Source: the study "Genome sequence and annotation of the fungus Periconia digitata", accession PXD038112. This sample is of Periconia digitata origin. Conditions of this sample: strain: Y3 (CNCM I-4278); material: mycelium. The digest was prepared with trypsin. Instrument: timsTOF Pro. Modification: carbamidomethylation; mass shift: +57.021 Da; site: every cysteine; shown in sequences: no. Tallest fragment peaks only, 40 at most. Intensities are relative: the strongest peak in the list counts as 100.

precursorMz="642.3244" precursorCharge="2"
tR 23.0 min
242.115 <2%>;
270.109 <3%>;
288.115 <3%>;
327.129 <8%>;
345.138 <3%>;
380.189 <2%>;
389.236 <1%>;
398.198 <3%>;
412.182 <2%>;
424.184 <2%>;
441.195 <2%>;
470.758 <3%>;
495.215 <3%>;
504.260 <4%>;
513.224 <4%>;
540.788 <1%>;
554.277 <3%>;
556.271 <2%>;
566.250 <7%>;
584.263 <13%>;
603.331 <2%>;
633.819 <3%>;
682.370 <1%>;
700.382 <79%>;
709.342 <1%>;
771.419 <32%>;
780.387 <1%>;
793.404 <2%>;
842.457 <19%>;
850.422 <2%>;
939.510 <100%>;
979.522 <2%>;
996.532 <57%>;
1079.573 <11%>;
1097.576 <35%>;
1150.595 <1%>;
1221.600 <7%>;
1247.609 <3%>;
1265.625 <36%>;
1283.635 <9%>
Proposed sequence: DATGPAAPVDELK
Probability correct: 99%
Also possible: n/a
Formula: C55H90N14O21 | Precursor mass error: -4.9 ppm | Intensity explained: 85% | Bonds covered: 9 of 12 | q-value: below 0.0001 | Source protein: Phosphatidylinositol transfer protein SFH5 (PDIGIT_LOCUS13756, A0A9W4UQR0) | Organism: Periconia digitata | Neutral mass: 1282.634 Da
Marked peaks:
* 270.11 = b3-H2O
* 288.12 = b3
* 327.13 = b4-H2O
* 345.14 = b4
* 389.24 = y3
* 424.18 = b5-H2O
* 441.20 = internal-PVDE
* 495.22 = b6-H2O
* 504.26 = y4
* 513.22 = b6
* 554.28 = internal-PVDEL
* 556.27 = a7
* 566.25 = b7-H2O
* 584.26 = b7
* 603.33 = y5
* 682.37 = y6-H2O
* 700.38 = y6
* 771.42 = y7
* 780.39 = b9
* 842.46 = y8
* 939.51 = y9
* 996.53 = y10
* 1079.57 = y11-H2O
* 1097.58 = y11
* 1150.60 = y12-H2O
* 1283.64 = parent